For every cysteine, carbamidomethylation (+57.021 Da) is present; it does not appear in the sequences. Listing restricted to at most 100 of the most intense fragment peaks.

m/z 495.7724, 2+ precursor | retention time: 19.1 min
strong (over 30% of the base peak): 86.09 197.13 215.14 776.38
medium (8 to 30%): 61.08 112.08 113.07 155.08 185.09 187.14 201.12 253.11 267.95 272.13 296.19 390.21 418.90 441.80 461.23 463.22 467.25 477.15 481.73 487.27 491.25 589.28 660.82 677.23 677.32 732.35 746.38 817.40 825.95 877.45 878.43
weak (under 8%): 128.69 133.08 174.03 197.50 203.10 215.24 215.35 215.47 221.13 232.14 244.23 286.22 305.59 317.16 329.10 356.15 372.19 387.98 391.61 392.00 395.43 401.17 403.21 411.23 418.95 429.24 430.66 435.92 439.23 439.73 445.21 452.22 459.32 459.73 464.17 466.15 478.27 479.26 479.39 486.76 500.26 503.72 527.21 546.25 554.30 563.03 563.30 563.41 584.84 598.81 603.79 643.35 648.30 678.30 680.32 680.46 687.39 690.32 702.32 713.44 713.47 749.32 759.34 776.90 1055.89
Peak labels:
390.21 y3+ +TNR
491.25 y4+ +T
677.32 y6+ +DA
776.38 y7+ +V
877.45 y8+ +T
215.14 b2+ +LT
429.24 b4+ +VD
500.26 b5+ +A
272.13 y2-NH3+
372.19 y3-H2O+
759.34 y7-NH3+
197.13 b2-H2O+
296.19 b3-H2O+
187.14 a2+
286.22 a3+
486.76 precursor-H2O++
185.09 TT-H2O internal
201.12 TV internal
203.10 TT internal
86.09 immonium L/I
Best candidate: LTVDATTNR 0.90
Molecular formula: C40H71N13O16 | Calculated monoisotopic mass: 989.5142 Da | Precursor mass error: +16.2 ppm | Matched intensity: 45% | Backbone bonds with an ion: 6 of 8 | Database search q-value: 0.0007 | Measured neutral mass: 989.530 Da | Order taken from the database: T7-R9

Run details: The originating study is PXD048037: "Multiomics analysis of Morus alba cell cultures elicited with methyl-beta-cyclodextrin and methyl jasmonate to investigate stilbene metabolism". Sample origin: Morus alba. Recorded for this sample: material: suspension culture cells; extract: total protein, phenol extraction, tryptic digest; time: 24 h. Proteins were subjected to digestion with trypsin. MS2 spectra: CID, acquired on 6550 iFunnel Q-TOF LC/MS.